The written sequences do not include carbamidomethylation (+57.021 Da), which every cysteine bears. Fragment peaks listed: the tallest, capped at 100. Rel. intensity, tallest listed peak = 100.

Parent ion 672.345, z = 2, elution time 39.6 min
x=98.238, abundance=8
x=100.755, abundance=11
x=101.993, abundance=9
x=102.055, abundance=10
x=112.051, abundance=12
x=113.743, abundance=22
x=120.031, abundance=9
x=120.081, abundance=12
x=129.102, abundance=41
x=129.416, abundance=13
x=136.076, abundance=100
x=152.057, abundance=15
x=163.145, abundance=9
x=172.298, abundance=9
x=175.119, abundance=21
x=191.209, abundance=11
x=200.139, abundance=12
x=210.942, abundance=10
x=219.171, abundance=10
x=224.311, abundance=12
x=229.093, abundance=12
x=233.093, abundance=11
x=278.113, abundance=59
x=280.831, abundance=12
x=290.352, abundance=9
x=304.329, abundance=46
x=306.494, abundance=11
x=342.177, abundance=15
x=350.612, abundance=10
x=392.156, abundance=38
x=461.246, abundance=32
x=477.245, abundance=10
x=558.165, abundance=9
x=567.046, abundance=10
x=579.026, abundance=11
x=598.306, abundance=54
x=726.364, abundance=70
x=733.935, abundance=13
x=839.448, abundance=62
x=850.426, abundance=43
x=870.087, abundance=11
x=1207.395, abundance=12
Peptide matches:
- YNNLLQHASQR (confidence 0.99)
Modified residues: none | Formula: C57H90N20O18 | Explained intensity: 50% | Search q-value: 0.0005 | Residues whose order the peaks leave open: Y1-N2, A8-Q10
Peak assignments: 175.119 y1, 461.246 y4, 598.306 y5, 726.364 y6, 839.448 y7, 278.113 b2, 392.156 b3, 229.093 internal NN, 342.177 internal NNL, 136.076 imm. Y

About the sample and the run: Protein digestion was performed with trypsin. The instrument used was Q Exactive.